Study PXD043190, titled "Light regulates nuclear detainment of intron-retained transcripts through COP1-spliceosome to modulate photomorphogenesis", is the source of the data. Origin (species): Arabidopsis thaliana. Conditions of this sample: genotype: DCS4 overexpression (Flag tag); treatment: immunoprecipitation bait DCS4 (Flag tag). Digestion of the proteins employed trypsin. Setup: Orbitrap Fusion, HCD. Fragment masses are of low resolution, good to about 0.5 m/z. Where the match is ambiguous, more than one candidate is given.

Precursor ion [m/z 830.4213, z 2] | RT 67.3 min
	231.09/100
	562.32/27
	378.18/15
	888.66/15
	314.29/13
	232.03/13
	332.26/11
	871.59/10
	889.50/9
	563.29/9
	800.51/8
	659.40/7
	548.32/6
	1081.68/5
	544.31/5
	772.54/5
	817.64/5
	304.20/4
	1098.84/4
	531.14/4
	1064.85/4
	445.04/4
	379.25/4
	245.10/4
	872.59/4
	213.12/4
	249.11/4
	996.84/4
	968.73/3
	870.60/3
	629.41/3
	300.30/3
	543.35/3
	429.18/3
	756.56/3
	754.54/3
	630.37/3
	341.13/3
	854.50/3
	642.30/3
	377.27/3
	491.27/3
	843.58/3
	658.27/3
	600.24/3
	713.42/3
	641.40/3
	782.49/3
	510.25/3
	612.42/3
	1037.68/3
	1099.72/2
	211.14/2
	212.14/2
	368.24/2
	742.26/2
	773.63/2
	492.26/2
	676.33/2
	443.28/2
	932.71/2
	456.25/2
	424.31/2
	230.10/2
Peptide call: VLQTFNNAPIPSFPD
Estimated probability: 0.99
Mods: none
Elemental formula: C77H114N18O23
Calculated monoisotopic mass: 1658.8304 Da
Mass error: -1.4 ppm
Share of listed intensity explained: 60%
Bonds covered: 5 of 14
Measured neutral mass: 1658.828 Da
Peptide ends: one end was not made by the enzyme
Order taken from the database: V1-N7, P9-I10, P11-S12, P14-D15
Identified fragments:
mz,ion
231.09,y2
378.18,y3
379.25,y3 isotope
424.31,b4-H2O
544.31,y5-H2O
562.32,y5
563.29,y5 isotope
754.54,y7-H2O
772.54,y7
773.63,y7 isotope
800.51,b7-NH3
817.64,b7
843.58,y8
870.60,b8-H2O
871.59,b8-NH3
872.59,b8-NH3 isotope
888.66,b8
889.50,b8 isotope
968.73,b9-NH3
1081.68,b10-NH3
1098.84,b10
1099.72,b10 isotope